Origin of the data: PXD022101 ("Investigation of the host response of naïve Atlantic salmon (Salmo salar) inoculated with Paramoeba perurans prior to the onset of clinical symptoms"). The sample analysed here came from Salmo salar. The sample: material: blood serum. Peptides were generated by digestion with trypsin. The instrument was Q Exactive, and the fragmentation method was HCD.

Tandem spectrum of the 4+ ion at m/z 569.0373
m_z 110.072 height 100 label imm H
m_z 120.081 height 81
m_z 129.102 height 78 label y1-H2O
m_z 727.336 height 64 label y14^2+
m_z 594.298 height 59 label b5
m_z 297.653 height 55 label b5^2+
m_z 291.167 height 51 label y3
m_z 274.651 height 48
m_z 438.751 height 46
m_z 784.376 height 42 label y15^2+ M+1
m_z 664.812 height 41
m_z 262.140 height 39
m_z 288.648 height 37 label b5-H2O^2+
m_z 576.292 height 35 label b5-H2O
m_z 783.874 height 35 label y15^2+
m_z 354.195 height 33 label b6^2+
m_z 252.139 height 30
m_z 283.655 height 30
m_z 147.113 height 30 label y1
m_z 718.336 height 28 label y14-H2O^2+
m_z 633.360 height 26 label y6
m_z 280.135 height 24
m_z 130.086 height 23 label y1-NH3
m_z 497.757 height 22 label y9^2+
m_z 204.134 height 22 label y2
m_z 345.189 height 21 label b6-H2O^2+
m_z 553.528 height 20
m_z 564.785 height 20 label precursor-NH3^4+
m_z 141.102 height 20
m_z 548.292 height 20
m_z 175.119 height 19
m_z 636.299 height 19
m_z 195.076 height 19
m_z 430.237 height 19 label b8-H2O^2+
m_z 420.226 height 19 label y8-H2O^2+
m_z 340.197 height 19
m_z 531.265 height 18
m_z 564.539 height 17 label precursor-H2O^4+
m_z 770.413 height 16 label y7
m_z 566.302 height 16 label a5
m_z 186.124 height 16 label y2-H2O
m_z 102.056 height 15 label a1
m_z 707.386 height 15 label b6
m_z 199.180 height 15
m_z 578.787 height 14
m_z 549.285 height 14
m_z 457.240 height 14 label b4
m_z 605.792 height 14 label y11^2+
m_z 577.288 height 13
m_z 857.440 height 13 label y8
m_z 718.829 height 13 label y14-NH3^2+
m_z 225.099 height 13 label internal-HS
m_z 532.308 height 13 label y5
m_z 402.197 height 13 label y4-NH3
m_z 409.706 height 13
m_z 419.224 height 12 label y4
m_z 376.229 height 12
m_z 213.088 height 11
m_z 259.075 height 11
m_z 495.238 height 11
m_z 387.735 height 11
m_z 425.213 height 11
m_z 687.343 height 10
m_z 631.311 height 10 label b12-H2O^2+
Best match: EK[Carbamidomethyl]AAHLLGGETDHSHTLQSGK (50%); or [Carbamidomethyl]-EKAAHLLGGETDHSHTLQSGK (15%); or EKAAH[Carbamidomethyl]LLGGETDHSHTLQSGK (5%); or other (30%)
Positional isomers that this scan does not fully resolve.
Precursor neutral mass: 2272.120 Da